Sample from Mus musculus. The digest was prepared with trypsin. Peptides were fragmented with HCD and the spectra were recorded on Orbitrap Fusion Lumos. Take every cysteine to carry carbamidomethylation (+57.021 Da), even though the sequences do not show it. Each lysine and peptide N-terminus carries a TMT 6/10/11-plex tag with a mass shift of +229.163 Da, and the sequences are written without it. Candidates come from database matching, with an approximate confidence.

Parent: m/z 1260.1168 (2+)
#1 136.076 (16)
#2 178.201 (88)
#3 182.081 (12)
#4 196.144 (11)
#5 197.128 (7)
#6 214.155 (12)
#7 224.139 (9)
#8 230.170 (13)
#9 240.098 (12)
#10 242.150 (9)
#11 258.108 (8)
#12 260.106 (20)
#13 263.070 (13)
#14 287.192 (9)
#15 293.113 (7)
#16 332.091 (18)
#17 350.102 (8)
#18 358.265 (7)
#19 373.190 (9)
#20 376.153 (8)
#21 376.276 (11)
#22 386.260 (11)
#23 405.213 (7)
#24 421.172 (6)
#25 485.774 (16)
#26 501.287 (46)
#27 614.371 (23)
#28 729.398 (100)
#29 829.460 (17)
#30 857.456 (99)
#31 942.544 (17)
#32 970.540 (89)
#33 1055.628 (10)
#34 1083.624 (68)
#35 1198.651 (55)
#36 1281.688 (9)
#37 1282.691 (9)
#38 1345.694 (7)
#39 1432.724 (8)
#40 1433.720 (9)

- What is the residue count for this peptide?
  A total of 19 residues.

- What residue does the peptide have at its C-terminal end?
  Y = tyrosine.

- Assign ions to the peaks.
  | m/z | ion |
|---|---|
| 136.076 | immonium Y |
| 182.081 | y1+ |
| 214.155 | internal QL-CO |
| 230.170 | whole tag |
| 240.098 | internal EQ-H2O |
| 242.150 | internal QL |
| 258.108 | internal EQ |
| 260.106 | internal MQ |
| 263.070 | internal DM(ox) |
| 287.192 | b1+ |
| 293.113 | internal YE |
| 332.091 | internal DM(ox)S-H2O |
| 350.102 | internal DM(ox)S |
| 358.265 | a2+ |
| 373.190 | internal QLM |
| 376.153 | internal LDM(ox) |
| 386.260 | b2+ |
| 405.213 | y3-H2O+ |
| 421.172 | internal YEQ |
| 501.287 | b3+ |
| 614.371 | b4+ |
| 729.398 | b5+ |
| 829.460 | a6+ |
| 857.456 | b6+ |
| 942.544 | a7+ |
| 970.540 | b7+ |
| 1055.628 | a8+ |
| 1083.624 | b8+ |
| 1198.651 | b9+ |
| 1281.688 | b10-CH4SO+ |
| 1282.691 | b10-CH4SO+ 13C |
| 1345.694 | b10+ |
| 1432.724 | b11+ |
| 1433.720 | b11+ 13C |

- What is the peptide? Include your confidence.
  GVDLDQLLDM(ox)SYEQLMQLY (fairly confident)

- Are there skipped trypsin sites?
  No missed sites.